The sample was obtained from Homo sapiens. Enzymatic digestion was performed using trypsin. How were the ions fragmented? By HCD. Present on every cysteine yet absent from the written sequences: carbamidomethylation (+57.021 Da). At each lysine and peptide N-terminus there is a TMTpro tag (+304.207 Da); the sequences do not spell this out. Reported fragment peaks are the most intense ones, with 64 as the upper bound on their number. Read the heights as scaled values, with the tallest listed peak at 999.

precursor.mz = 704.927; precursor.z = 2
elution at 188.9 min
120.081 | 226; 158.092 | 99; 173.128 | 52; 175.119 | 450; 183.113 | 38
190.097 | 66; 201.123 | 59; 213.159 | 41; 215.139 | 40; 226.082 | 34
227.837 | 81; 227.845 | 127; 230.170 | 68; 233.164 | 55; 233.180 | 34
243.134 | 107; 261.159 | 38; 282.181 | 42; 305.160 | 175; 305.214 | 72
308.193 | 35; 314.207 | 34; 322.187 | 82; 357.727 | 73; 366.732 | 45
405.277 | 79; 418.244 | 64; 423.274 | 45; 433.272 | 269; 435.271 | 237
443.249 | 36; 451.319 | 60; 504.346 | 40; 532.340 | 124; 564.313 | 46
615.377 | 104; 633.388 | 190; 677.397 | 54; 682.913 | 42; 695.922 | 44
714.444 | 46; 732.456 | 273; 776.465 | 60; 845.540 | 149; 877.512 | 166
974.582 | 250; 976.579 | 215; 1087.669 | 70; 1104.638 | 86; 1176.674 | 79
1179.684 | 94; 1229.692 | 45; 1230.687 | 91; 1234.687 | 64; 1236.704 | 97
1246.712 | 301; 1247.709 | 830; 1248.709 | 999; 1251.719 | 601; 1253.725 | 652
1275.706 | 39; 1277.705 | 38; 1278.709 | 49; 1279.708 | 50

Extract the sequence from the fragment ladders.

Given a precursor m/z of 704.927 and a charge of 2+, the neutral mass equals 1407.839 Da.

y series, read from the C-terminus, beginning at water plus a proton (19.018):
y1 175.119: +156.101 = R
y2 322.187: +147.068 = F
y3 435.271: +113.084 = L/I
y4 564.313: +129.042 = E
y5 677.397: +113.084 = L/I
y6 776.465: +99.068 = V
y7 877.512: +101.047 = T
y8 976.579: +99.067 = V
MH+ exceeds the last y ion by 432.27, corresponding to Q with the terminal +304.21

For the b series, read from the N-terminus and start from a proton (1.007):
b1 433.272: +432.265 = Q with the terminal +304.21
b2 532.340: +99.068 = V
b3 633.388: +101.048 = T
b4 732.456: +99.068 = V
b5 845.540: +113.084 = L/I
b6 974.582: +129.042 = E
b7 1087.669: +113.087 = L/I
From: last b ion; to: whole peptide (MH+ - H2O); difference: 303.17 = a gap that fits F + R (order open)

Sequence matched: QVTVLELFR (theoretical mass 1407.841 Da). Telling L from I takes more than these masses.

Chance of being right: 99%
Labelled peaks:
y1: 175.119
y2: 322.187
y3: 435.271
y4: 564.313
y5: 677.397
y6: 776.465
y7: 877.512
y8: 976.579
b1: 433.272
b2: 532.340
b3: 633.388
b4: 732.456
b5: 845.540
b6: 974.582
b7: 1087.669
y1-NH3: 158.092
y2-NH3: 305.160
y3-NH3: 418.244
b3-H2O: 615.377
b4-H2O: 714.444
a1: 405.277
a2: 504.346
prec-H2O 2+: 695.922
int. TVL: 314.207
int. TVLE: 443.249
imm. F: 120.081
cleaved tag: 305.214